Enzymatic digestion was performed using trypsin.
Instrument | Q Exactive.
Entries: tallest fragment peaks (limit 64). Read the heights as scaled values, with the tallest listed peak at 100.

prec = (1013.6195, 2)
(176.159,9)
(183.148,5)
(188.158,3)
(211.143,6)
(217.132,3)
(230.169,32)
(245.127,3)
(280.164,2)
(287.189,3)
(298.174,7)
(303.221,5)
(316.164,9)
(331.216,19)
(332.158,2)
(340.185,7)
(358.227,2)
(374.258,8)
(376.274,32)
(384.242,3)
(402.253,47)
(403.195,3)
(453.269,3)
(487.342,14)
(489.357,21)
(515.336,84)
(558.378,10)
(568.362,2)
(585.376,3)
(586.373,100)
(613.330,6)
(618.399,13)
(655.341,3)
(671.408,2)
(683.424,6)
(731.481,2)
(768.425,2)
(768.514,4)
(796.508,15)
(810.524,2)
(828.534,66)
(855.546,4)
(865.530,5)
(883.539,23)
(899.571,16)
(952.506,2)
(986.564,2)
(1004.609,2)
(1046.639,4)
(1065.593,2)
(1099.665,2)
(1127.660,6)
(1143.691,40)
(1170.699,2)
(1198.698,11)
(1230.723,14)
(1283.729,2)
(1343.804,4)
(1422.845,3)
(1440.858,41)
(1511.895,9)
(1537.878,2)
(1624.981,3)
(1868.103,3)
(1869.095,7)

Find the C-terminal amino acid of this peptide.
Residue: lysine (K).

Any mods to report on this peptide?
Yes. The peptide carries the following: a TMT 6/10/11-plex tag on the N-terminus and a TMT 6/10/11-plex tag on K15.

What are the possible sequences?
{"(+229.16)-TALAPLSPFAPLEIK(+229.16)": "secure"}

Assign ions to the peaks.
- 376.274: y1
- 489.357: y2
- 618.399: y3
- 731.481: y4
- 828.534: y5
- 899.571: y6
- 1046.639: y7
- 1143.691: y8
- 1230.723: y9
- 1343.804: y10
- 1440.858: y11
- 1511.895: y12
- 1624.981: y13
- 331.216: b1
- 402.253: b2
- 515.336: b3
- 586.373: b4
- 683.424: b5
- 796.508: b6
- 883.539: b7
- 1127.660: b9
- 1198.698: b10
- 1537.878: b13
- 810.524: y5-H2O
- 1422.845: y11-H2O
- 384.242: b2-H2O
- 568.362: b4-H2O
- 865.530: b7-H2O
- 303.221: a1
- 374.258: a2
- 487.342: a3
- 558.378: a4
- 768.514: a6
- 855.546: a7
- 1099.665: a9
- 1170.699: a10
- 1004.609: parent-H2O(2+)
- 183.148: internal PL-CO
- 211.143: internal PL
- 217.132: internal PF-CO
- 245.127: internal PF
- 280.164: internal PLS-H2O
- 298.174: internal PLS
- 316.164: internal PFA
- 332.158: internal SPF
- 340.185: internal PLE
- 403.195: internal SPFA
- 453.269: internal PLEI
- 613.330: internal PLSPFA
- 655.341: internal PFAPLE
- 230.169: tag ion

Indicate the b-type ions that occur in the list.
b1, b2, b3, b4, b5, b6, b7, b9, b10 and b13.